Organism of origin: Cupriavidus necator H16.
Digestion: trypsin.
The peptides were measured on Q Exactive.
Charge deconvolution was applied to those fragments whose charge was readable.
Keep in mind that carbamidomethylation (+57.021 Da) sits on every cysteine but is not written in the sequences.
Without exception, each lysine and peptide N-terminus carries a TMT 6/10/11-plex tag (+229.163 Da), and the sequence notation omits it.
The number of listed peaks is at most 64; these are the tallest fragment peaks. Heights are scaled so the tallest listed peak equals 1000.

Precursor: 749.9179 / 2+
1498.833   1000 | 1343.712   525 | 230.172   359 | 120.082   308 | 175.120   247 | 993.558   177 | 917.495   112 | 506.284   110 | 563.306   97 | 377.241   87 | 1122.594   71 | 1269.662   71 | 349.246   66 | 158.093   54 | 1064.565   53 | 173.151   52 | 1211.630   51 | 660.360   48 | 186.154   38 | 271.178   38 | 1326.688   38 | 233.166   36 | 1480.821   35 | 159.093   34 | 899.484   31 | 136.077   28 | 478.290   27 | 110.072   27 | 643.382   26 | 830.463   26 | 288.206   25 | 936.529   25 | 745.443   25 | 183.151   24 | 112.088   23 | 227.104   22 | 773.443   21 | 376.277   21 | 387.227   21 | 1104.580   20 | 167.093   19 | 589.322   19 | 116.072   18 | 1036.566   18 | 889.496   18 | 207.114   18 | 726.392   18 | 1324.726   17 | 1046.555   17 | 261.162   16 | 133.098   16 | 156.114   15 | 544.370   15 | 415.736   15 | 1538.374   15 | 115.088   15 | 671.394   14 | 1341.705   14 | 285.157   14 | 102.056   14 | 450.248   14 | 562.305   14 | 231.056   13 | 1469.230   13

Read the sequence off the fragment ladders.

Since the precursor at m/z 749.9179 has charge 2+, its neutral mass is 1497.821 Da.

y series read C-terminus first; origin at water plus a proton (19.018):
y1 175.120: +156.102 = R
y2 288.206: +113.086 = L/I
y? 726.392: +438.186 = an unresolved gap
y? 936.529: +210.137 = a gap, perhaps L/I + P
y? 993.558: +57.029 = G
y? 1122.594: +129.036 = E
The last y ion falls 376.23 short of MH+, which corresponds to F with the terminal +229.16

Start at 1.007 (a proton) and follow the b series from the N-terminus:
b1 377.241: +376.234 = F with the terminal +229.16
b2 506.284: +129.043 = E
b3 563.306: +57.022 = G
b4 660.360: +97.054 = P
b5 773.443: +113.083 = L/I
b6 830.463: +57.020 = G
b7 917.495: +87.032 = S
b8 1064.565: +147.070 = F
b9 1211.630: +147.065 = F
b10 1324.726: +113.096 = L/I
Last b ion to whole peptide (MH+, less water): 156.09 = R

Sequence matched: FEGPLGSFFLR (theoretical mass 1497.818 Da). Caveat: nothing in these steps tells L from I.

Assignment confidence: 99%
Interpreted peaks:
parent 1498.833
tag ion 230.172
immonium F 120.082
y1 175.120
y9 993.558
b7 917.495
b2 506.284
b3 563.306
b1 377.241
y10 1122.594
a1 349.246
y1-NH3 158.093
b8 1064.565
b9 1211.630
b4 660.360
y2-NH3 271.178
b7-H2O 899.484
a2 478.290
b6 830.463
y2 288.206
y8 936.529
a5 745.443
immonium R-NH3 112.088
b5 773.443
y10-H2O 1104.580
a8 1036.566
a7 889.496
y6 726.392
b10 1324.726
b8-H2O 1046.555
immonium E 102.056